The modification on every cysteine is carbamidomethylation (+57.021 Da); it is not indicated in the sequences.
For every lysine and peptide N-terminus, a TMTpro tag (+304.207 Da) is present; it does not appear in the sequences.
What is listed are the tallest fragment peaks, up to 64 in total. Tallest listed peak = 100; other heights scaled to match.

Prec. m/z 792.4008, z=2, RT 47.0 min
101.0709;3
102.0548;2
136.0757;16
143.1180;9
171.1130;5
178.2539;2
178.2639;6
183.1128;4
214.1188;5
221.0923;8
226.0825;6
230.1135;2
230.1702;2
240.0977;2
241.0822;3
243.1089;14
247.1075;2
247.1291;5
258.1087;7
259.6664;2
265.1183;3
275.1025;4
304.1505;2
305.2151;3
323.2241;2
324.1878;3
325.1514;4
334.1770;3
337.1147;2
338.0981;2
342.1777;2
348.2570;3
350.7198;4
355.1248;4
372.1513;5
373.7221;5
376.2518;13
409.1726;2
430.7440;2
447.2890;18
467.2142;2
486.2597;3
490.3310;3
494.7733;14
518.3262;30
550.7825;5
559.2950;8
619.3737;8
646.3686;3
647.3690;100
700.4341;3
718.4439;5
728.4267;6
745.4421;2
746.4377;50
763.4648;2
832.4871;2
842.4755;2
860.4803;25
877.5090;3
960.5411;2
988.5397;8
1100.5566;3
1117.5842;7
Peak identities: 247.1291 y2, 304.1505 y3, 467.2142 y4, 376.2518 b1, 447.2890 b2, 518.3262 b3, 647.3690 b4, 746.4377 b5, 860.4803 b6, 988.5397 b7, 1117.5842 b8, 728.4267 b5-H2O, 842.4755 b6-H2O, 1100.5566 b8-NH3, 348.2570 a1, 490.3310 a3, 619.3737 a4, 718.4439 a5, 832.4871 a6, 960.5411 a7, 143.1180 int(GL-CO), 171.1130 int(GL), 214.1188 int(VN), 221.0923 int(YG), 230.1135 int(QE-CO), 240.0977 int(QE-H2O), 243.1089 int(NQ), 258.1087 int(QE), 334.1770 int(YGL), 342.1777 int(VNQ), 372.1513 int(NQE), 101.0709 immonium Q, 102.0548 immonium E, 136.0757 immonium Y, 305.2151 cleaved tag
Proposed peptide: AAAEVNQEYGLD, 0.99
Modifications: only the fixed ones; Elemental formula: C62[13C]7H107N15[15N]2O25; Error: +4.5 ppm; Bond coverage: 10 of 11; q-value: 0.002; Protein's organism: Mus musculus; Stretches of unproven order: L11-D12

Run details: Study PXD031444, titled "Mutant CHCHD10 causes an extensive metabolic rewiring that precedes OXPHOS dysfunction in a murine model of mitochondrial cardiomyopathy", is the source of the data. The sample originates from Mus musculus. Sample conditions: material: heart. The enzyme used for digestion was trypsin. Peptides were fragmented with HCD and the spectra were recorded on Orbitrap Fusion Lumos.